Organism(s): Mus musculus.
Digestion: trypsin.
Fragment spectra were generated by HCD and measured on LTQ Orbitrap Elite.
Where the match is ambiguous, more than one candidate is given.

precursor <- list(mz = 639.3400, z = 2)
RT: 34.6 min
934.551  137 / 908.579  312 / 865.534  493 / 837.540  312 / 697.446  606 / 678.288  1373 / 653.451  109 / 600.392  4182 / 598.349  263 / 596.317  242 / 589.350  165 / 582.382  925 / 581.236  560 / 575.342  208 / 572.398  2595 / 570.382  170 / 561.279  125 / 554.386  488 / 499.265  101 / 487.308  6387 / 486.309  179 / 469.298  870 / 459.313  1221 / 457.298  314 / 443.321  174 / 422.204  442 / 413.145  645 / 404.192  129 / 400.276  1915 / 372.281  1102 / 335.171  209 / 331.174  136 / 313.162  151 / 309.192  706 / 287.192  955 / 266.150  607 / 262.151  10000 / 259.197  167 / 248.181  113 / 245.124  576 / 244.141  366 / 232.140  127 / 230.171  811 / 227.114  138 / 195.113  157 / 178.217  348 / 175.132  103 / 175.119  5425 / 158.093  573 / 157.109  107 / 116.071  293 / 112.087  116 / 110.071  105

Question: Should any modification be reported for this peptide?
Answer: Yes, it carries a TMT 6/10/11-plex tag on the N-terminus and trioxidation on C8.

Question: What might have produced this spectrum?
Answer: (tmt)-GLSLPPAC(triox)SR
Match confidence: 90%

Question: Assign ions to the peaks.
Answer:
| m/z | ion |
|---|---|
| 262.151 | y2 |
| 487.308 | b3 |
| 175.119 | y1 |
| 600.392 | b4 |
| 572.398 | a4 |
| 400.276 | b2 |
| 678.288 | y6 |
| 459.313 | a3 |
| 372.281 | a2 |
| 287.192 | b1 |
| 582.382 | b4-H2O |
| 469.298 | b3-H2O |
| 230.171 | whole tag |
| 413.145 | y3 |
| 266.150 | internal PPA |
| 697.446 | b5 |
| 245.124 | y2-NH3 |
| 158.093 | y1-NH3 |
| 581.236 | y5 |
| 865.534 | b7 |
| 244.141 | y2-H2O |
| 837.540 | a7 |
| 259.197 | a1 |
| 195.113 | internal PP |
| 112.087 | imm R-NH3 |
| 157.109 | y1-H2O |

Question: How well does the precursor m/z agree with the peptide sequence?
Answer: Calc. m/z 639.3397, error +0.5 ppm.

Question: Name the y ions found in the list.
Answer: y1, y2, y3, y5 and y6.

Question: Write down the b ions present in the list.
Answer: b1, b2, b3, b4, b5 and b7.